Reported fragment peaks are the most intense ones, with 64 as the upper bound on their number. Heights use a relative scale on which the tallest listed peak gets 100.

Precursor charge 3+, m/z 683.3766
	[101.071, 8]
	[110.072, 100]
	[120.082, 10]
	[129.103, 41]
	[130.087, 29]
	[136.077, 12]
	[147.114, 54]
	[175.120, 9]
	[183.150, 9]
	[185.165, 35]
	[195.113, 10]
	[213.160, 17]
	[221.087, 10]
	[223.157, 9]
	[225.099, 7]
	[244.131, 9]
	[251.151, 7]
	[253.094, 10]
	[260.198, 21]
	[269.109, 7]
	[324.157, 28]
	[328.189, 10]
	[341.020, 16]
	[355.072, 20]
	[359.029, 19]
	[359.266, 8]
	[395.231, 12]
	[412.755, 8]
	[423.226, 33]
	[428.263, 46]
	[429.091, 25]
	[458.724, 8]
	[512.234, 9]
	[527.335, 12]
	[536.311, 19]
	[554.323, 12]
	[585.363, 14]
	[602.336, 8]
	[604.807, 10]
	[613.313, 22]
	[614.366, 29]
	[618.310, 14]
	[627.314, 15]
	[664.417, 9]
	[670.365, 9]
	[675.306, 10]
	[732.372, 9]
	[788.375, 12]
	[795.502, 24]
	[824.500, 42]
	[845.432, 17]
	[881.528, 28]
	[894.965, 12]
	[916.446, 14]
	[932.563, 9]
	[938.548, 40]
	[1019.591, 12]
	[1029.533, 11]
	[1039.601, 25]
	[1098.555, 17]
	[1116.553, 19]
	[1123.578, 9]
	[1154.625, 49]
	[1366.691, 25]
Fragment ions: 101.071 Imm-Q | 110.072 Imm-H | 129.103 y1-H2O | 130.087 y1-NH3 | 136.077 Imm-Y | 147.114 y1 | 244.131 b2 | 260.198 y2 | 324.157 int PPE | 359.266 y3 | 423.226 int PPEV | 458.724 b7++ | 512.234 b4 | 536.311 int PPEVL | 585.363 y5 | 602.336 y15+++ | 618.310 b10-H2O++ | 627.314 b10++ | 664.417 y6-H2O | 675.306 b5 | 732.372 b12++ | 788.375 b6 | 795.502 y7 | 845.432 b14++ | 894.965 b15++ | 916.446 b7 | 932.563 y8 | 1019.591 y9 | 1029.533 b8 | 1098.555 b9-H2O | 1116.553 b9 | 1366.691 b11
Peptide matches:
1. KDHMYLQLSHLPPEVLK	99%
Modified residues: none
Monoisotopic mass: 2047.0925 Da
Mass error: +7.6 ppm
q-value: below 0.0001
Precursor neutral mass: 2047.108 Da

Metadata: The sample material stems from Saccharomyces cerevisiae. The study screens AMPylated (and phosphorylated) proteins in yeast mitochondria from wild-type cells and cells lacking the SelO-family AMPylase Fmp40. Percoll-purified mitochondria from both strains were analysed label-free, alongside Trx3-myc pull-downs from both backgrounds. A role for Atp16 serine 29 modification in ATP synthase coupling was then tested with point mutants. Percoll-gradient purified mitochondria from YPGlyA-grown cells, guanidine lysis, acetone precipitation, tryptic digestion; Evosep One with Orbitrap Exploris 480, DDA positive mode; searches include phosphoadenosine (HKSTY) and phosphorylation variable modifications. The sample: material: mitochondria; genotype: wild type; method: Orbitrap Exploris 480, DDA positive mode. Proteolytic enzyme: trypsin. Fragmentation technique: HCD.